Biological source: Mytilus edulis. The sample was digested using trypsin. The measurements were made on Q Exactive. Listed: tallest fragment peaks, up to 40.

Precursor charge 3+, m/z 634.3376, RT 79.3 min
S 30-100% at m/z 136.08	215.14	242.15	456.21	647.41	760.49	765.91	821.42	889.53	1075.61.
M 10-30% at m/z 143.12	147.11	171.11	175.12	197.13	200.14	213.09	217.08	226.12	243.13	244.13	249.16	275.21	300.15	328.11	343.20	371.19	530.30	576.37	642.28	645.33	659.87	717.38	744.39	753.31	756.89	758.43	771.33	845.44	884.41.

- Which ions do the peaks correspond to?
  y1 +K 147.11, y2 +K 275.21, y5 +STL 576.37, y6 +A 647.41, y7 +L 760.49, y8 +E 889.53, y9 +W 1075.61, y11++ +DK 659.87, y12++ +D 717.38, y13++ +P 765.91, b3 +AGL 242.15, b4 +E 371.19, y14-H2O++ 821.42, a4 343.20, internal-GL-CO 143.12, internal-GL 171.11, internal-TL-H2O 197.13, internal-PD 213.09, internal-TL 215.14, internal-LE 243.13, internal-DK 244.13, internal-GLE 300.15, internal-PDD 328.11, internal-PDDK 456.21, internal-PDDKW 642.28, internal-PDDKWE 771.33

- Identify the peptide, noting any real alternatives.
  AGLEPDDKWELASTLKK (secure)

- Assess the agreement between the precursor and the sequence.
  Computed m/z 634.3387, giving -1.7 ppm error.

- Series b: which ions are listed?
  b3 and b4.

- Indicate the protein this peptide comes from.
  Signal peptidase complex subunit 2 (MEDL_27263, A0A8S3RX54), residues 114 to 130.